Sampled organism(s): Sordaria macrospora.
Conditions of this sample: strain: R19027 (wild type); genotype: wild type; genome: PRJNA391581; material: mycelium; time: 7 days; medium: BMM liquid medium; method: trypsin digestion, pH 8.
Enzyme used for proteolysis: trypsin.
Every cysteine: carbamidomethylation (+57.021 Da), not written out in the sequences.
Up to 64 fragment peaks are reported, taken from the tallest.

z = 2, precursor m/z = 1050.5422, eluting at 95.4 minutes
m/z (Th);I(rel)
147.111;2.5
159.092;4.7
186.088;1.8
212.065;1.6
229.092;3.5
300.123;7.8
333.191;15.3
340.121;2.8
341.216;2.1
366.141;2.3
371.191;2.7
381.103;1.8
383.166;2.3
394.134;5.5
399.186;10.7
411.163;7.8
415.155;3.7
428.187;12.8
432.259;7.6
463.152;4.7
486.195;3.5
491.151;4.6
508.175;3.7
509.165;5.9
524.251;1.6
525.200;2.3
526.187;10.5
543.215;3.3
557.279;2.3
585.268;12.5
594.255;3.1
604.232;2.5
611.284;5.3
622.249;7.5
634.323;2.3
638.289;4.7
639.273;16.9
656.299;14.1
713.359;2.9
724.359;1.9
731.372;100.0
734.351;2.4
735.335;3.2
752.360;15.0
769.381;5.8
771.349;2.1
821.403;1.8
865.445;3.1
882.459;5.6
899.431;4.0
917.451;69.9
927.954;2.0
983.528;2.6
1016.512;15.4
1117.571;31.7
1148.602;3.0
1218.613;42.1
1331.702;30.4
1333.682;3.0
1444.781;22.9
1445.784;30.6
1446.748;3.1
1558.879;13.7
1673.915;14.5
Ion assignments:
y1 +K: 147.111
y2 +W: 333.191
y3 +V: 432.259
y5 +SD: 634.323
y6 +P: 731.372
y7 +W: 917.451
y8 +V: 1016.512
y9 +T: 1117.571
y10 +T: 1218.613
y11 +L: 1331.702
y12 +L: 1444.781
b5: 428.187
b6 +D: 543.215
b7 +I: 656.299
b8 +L: 769.381
b9 +L: 882.459
b10 +T: 983.528
y6-H2O: 713.359
y7-H2O: 899.431
b4-NH3: 340.121
b5-NH3: 411.163
b6-H2O: 525.200
b6-NH3: 526.187
b7-H2O: 638.289
b7-NH3: 639.273
b8-NH3: 752.360
b9-NH3: 865.445
internal AN: 186.088
internal NN: 229.092
internal PSDV: 399.186
internal NNAD: 415.155
internal WPSD: 486.195
internal PSDVW: 585.268
Imm-W: 159.092
y12 isotope: 1445.784
Call: GANNADILLTTVWPSDVWK
Conf.: 0.99
Chemical formula: C96H146N24O29 | Calculated mass: 2099.0688 Da | Mass error: +0.5 ppm | Backbone bonds with an ion: 13 of 18 | Protein: CwfJ domain-containing protein (SMACR_05975, A0A8S8ZQS8) | Observed mass: 2099.070 Da | Residues whose order the peaks leave open: G1-A5, S15-D16